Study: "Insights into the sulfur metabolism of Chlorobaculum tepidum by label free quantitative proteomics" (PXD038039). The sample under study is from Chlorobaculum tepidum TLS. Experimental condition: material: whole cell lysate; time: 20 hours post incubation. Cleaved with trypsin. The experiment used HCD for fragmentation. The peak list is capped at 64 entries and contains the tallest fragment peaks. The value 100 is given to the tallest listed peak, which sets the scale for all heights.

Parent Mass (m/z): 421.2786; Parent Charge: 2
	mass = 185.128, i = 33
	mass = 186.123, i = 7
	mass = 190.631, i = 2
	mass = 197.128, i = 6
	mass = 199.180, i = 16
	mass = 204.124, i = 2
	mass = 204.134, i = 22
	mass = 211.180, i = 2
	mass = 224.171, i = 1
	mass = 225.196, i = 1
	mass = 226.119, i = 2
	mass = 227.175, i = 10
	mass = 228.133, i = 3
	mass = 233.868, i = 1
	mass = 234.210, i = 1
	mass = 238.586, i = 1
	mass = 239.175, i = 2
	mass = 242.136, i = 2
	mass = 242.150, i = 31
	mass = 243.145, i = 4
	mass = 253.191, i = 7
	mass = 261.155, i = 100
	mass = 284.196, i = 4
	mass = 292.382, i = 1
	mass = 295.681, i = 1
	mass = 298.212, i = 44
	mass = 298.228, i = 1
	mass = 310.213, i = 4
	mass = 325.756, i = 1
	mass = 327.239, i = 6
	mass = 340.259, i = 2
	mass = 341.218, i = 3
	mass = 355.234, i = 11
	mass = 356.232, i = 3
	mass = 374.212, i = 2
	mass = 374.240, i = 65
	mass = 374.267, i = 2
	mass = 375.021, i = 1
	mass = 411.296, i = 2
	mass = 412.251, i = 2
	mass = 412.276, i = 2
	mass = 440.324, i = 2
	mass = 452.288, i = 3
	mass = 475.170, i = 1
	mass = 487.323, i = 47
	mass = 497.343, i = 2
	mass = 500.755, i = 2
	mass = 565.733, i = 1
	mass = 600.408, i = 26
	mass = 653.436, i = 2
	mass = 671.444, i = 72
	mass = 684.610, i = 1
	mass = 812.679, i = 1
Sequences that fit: {"GIALLIGGK": 0.99}
Molecular formula: C39H72N10O10
Precursor error: -0.8 ppm
Share of listed intensity explained: 90%
Cleavages seen: 6 of 8
Protein: Sulfite reductase, dissimilatory-type, alpha subunit (dsrA-1, Q8K5E9)
Protein positions: 321-329
Species: Chlorobaculum tepidum
Observed mass: 840.543 Da
Order not shown by the fragments: G1-I2, G8-K9
Annotation:
185.13	IA internal
186.12	y2-H2O
199.18	LL-CO internal
204.13	y2
227.18	LL internal
228.13	IGG internal
242.15	b3
243.15	y3-H2O
261.16	y3
284.20	LIG internal
298.21	IAL internal
327.24	a4
340.26	LLI internal
341.22	LIGG internal
355.23	b4
356.23	y4-H2O
374.24	y4
411.30	IALL internal
412.28	parent-H2O++
487.32	y5
600.41	y6
671.44	y7